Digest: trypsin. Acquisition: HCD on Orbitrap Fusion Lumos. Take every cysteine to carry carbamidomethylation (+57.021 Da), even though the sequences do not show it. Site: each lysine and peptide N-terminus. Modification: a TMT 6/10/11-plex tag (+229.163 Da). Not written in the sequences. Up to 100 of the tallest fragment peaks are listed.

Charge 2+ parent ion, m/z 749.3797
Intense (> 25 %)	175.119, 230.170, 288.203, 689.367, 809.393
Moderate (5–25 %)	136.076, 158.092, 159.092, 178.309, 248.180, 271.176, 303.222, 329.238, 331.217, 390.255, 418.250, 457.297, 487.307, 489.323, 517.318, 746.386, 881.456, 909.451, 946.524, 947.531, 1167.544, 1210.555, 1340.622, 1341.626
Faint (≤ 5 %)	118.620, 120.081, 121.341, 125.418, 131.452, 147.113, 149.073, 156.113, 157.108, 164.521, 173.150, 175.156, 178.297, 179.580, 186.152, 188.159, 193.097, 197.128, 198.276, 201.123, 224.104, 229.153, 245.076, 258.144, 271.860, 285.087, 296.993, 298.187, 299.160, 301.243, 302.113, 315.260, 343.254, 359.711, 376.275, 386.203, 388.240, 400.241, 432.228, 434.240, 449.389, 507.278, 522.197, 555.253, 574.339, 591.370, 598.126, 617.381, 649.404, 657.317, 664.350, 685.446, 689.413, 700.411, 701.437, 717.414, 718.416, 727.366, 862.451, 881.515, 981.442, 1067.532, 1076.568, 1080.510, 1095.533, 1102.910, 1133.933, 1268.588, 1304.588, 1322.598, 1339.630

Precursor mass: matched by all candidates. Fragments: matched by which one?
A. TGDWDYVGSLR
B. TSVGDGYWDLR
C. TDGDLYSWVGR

B: TSVGDGYWDLR. The b and y ions that match come to 6 for A, 15 for B and 3 for C.

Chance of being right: 0.99
Explained peaks:
136.076 → imm(Y)
157.108 → y1-H2O
158.092 → y1-NH3
159.092 → imm(W)
175.119 → y1
230.170 → intact tag
271.176 → y2-NH3
288.203 → y2
302.113 → WD internal
303.222 → a1
331.217 → b1
386.203 → y3-NH3
390.255 → a2
400.241 → b2-H2O
418.250 → b2
489.323 → a3
517.318 → b3
522.197 → DGYW internal
574.339 → b4
689.367 → b5
746.386 → b6
809.393 → y6
881.456 → a7
909.451 → b7
981.442 → y8
1067.532 → a8
1080.510 → y9
1095.533 → b8
1167.544 → y10
1210.555 → b9